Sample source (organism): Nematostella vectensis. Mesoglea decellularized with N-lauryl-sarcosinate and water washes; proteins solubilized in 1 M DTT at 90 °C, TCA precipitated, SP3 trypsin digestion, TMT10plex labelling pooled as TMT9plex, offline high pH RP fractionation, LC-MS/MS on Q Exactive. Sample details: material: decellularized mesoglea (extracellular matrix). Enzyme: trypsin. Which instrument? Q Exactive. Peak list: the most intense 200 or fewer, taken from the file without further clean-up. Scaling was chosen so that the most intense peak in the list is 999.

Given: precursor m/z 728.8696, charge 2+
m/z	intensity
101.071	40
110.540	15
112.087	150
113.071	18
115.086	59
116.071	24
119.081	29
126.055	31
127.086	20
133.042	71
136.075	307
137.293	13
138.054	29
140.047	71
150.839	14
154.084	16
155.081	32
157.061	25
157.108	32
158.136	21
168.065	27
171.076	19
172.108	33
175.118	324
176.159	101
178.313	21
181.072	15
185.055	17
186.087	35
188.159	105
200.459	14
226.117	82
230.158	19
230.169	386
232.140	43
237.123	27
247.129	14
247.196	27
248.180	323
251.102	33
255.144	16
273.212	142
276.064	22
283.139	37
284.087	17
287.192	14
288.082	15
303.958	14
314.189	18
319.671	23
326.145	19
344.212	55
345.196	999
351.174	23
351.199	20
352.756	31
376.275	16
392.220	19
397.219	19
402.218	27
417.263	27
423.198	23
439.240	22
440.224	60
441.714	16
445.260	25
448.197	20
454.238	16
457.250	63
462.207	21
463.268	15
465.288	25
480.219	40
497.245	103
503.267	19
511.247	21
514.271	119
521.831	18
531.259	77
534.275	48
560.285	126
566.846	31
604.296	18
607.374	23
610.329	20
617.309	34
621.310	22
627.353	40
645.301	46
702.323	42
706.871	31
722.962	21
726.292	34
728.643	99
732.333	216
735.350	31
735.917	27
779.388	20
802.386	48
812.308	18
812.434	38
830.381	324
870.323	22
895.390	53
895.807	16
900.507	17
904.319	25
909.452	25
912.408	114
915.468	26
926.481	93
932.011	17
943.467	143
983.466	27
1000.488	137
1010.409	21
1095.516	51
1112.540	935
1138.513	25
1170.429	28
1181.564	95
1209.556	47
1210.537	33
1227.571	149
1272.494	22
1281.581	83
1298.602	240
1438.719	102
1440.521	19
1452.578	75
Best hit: [TMT6plex]-DGENGQIGPQGR (prob. 0.99)
Mods: a TMT 6/10/11-plex tag on the N-terminus | Elemental formula: C56[13C]4H98N19[15N]O22 | Theoretical neutral mass: 1455.7269 Da | Explained intensity: 52% | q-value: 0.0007 | Organism: Nematostella vectensis | Neutral mass: 1455.725 Da | Order not fixed by the main ion series: P9-Q10
Fragment ions: immonium Q (101.071), immonium R-NH3 (112.087), int. GP-CO (127.086), int. GP (155.081), y(1)-H2O (157.108), y(1) (175.118), int. GQ (186.087), int. PQ (226.117), cleaved tag (230.169), y(2) (232.140), int. GPQ (283.139), b(1) (345.196), b(2) (402.218), y(4)-H2O (439.240), y(4)-NH3 (440.224), y(4) (457.250), y(5)-NH3 (497.245), a(3) (503.267), y(5) (514.271), b(3) (531.259), y(6)-NH3 (610.329), a(4) (617.309), y(6) (627.353), b(4) (645.301), b(5) (702.323), a(6) (802.386), y(8) (812.434), b(6) (830.381), y(9)-NH3 (909.452), a(7) (915.468), y(9) (926.481), b(7) (943.467), b(8)-NH3 (983.466), b(8) (1000.488), y(11)-NH3 (1095.516), y(11) (1112.540)